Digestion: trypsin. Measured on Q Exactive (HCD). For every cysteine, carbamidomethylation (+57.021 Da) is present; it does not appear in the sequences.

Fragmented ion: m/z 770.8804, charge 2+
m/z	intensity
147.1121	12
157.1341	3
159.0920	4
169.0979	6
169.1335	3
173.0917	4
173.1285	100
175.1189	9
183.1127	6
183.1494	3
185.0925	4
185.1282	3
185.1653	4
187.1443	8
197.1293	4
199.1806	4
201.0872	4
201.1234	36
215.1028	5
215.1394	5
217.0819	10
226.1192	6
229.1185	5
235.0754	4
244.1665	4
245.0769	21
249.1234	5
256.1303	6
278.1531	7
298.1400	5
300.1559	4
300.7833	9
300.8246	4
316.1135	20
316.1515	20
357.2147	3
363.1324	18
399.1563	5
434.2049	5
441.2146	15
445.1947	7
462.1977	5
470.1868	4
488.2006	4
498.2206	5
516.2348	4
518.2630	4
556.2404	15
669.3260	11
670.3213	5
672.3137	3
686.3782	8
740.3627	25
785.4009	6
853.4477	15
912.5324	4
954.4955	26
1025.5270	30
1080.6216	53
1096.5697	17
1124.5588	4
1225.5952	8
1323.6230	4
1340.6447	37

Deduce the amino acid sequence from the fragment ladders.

The precursor at m/z 770.8804, charge 2+, has a neutral mass of 1539.746 Da.

Starting from water plus a proton (19.018), the y series reads from the C-terminus:
y1 147.1121: +128.0943 = K
y2 278.1531: +131.0410 = M
y3 441.2146: +163.0615 = Y
y4 556.2404: +115.0258 = D
y5 669.3260: +113.0856 = L/I
y6 740.3627: +71.0367 = A
y7 853.4477: +113.0850 = L/I
y8 954.4955: +101.0478 = T
y9 1025.5270: +71.0315 = A
y10 1096.5697: +71.0427 = A
y11 1225.5952: +129.0255 = E
Spacing between the final y ion and MH+: 315.16 = a gap that this step does not resolve

Start at 1.007 (a proton) and follow the b series from the N-terminus:
b2 201.1234: +200.1161 = possibly L/I + S, or T + V (order not shown)
b3 316.1515: +115.0281 = D
b4 445.1947: +129.0432 = E
b5 516.2348: +71.0401 = A

What the steps support is <gap 200.1161>DEAATLALDYMK; they leave the rest open. L stands for leucine or isoleucine, which have the same mass.

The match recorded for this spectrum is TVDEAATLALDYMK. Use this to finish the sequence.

- TV: calculated 200.116, observed 200.1161
The peptide's calculated mass is 1539.749 Da.

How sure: 99%
Fragment ions: 173.13 [a2] | 1340.64 [y12] | 201.12 [b2] | 1025.53 [y9] | 954.50 [y8] | 740.36 [y6] | 245.08 [internal DE] | 316.15 [b3] | 316.11 [internal DEA] | 1096.57 [y10] | 441.21 [y3] | 556.24 [y4] | 853.45 [y7] | 147.11 [y1] | 669.33 [y5] | 217.08 [internal DE-CO] | 187.14 [internal TL-CO] | 1225.60 [y11] | 278.15 [y2] | 445.19 [b4] | 183.11 [b2-H2O] | 215.14 [internal TL] | 298.14 [b3-H2O] | 498.22 [b5-H2O] | 215.10 [internal VD] | 229.12 [internal LD] | 197.13 [internal TL-H2O] | 300.16 [internal ALD] | 173.09 [internal AT] | 1323.62 [y12-NH3] | 516.23 [b5] | 201.09 [internal EA] | 357.21 [internal AATL] | 185.13 [internal LA] | 157.13 [internal LA-CO]